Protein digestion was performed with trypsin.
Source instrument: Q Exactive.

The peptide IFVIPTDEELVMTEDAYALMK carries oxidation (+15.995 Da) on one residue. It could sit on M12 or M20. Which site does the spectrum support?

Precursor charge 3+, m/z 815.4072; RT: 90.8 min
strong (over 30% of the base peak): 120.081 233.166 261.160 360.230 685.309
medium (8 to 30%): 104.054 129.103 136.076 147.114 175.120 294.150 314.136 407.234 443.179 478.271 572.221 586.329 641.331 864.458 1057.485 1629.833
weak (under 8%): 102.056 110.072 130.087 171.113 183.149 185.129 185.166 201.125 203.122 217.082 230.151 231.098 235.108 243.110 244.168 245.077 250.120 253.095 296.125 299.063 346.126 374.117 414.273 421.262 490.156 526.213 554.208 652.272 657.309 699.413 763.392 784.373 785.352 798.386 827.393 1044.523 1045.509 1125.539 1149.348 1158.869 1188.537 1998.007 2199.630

Evidence: y2 at 294.150, y3 at 407.234 and y5 at 641.331. Fits M20. Does not fit M12. It sits on M20: IFVIPTDEELVMTEDAYALM[Oxidation]K.

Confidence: 0.99
Annotated peaks: y1 147.114; y2 294.150; y3 407.234; y4 478.271; y5 641.331; y7 827.393; y9 1057.485; y10 1188.537; b2 261.160; b3 360.230; b9 1044.523; y1-H2O 129.103; y1-NH3 130.087; y2-CH4SO 230.151; y4-CH4SO 414.273; a2 233.166; AL internal 185.129; TD internal 217.082; TE internal 231.098; AY internal 235.108; DE internal 245.077; PTD-H2O internal 296.125; PTD internal 314.136; TDE internal 346.126; PTDE internal 443.179; PTDEE internal 572.221; PTDEEL internal 685.309; imm E 102.056; imm M 104.054; imm F 120.081; imm Y 136.076